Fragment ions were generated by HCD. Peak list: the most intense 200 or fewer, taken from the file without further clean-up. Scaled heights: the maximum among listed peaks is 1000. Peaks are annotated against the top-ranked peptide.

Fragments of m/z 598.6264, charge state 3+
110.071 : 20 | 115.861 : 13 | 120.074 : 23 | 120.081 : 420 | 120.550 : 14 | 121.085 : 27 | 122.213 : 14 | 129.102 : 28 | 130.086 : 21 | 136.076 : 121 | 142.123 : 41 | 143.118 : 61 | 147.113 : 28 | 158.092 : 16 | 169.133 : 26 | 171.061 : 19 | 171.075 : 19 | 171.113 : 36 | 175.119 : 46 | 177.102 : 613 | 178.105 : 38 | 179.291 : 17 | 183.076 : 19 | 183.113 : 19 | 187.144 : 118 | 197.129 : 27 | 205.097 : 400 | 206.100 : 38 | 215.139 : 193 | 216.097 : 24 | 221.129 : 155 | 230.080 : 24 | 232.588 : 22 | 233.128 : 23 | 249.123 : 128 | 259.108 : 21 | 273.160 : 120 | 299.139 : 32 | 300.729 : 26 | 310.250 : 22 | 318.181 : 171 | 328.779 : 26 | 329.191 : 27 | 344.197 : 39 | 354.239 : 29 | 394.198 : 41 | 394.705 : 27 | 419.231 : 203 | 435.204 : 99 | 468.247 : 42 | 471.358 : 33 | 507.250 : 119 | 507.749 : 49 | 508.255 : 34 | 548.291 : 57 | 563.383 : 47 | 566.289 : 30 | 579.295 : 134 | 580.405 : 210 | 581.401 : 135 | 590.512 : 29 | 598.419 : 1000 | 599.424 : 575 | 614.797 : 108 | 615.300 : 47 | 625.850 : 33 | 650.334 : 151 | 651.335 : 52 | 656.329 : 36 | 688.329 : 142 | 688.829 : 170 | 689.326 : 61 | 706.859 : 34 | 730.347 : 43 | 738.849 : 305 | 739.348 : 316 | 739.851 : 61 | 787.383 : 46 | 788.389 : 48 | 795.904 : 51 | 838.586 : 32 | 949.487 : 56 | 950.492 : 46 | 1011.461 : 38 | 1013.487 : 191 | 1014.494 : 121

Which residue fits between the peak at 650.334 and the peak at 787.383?
The spacing comes out at 137.049. That corresponds to histidine (H), residue mass 137.059.

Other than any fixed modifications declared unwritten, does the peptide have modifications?
Yes, the peptide carries oxidation on M15.

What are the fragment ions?
y1 +R: 175.119
y5: 579.295
y6 +A: 650.334
y7 +H: 787.383
y7 2+: 394.198
y9 +PE: 1013.487
y9 2+: 507.250
y11 2+ +TN: 614.797
y12 2+ +F: 688.329
y13 2+ +T: 738.849
b2 +GF: 205.097
b3 +I: 318.181
b4 +T: 419.231
b5 +F: 566.289
y1-NH3: 158.092
y3-CH4SO: 329.191
y9-CH4SO: 949.487
y12-CH4SO 2+: 656.329
y13-NH3 2+: 730.347
b5-H2O: 548.291
a2: 177.102
internal VA-CO: 143.118
internal VA: 171.113
internal IT-CO: 187.144
internal IT-H2O: 197.129
internal IT: 215.139
internal TN: 216.097
internal TF-CO: 221.129
internal TF: 249.123
H immonium: 110.071
F immonium: 120.081
F immonium isotope: 121.085
a2 isotope: 178.105
b2 isotope: 206.100
y9 2+ isotope: 507.749
y9 2+ 2nd isotope: 508.255
y11 2+ isotope: 615.300
y6 isotope: 651.335
y12 2+ isotope: 688.829
y12 2+ 2nd isotope: 689.326
y13 2+ isotope: 739.348
y13 2+ 2nd isotope: 739.851
y9-CH4SO isotope: 950.492
y9 isotope: 1014.494

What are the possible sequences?
GFITFTNPEHASVAM[+15.9949]R
Assignment confidence: secure, 99%

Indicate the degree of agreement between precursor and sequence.
The error is +0.4 ppm relative to the theoretical m/z of 598.6262.

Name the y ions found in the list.
y1, y5, y6, y7, y9, y11, y12 and y13.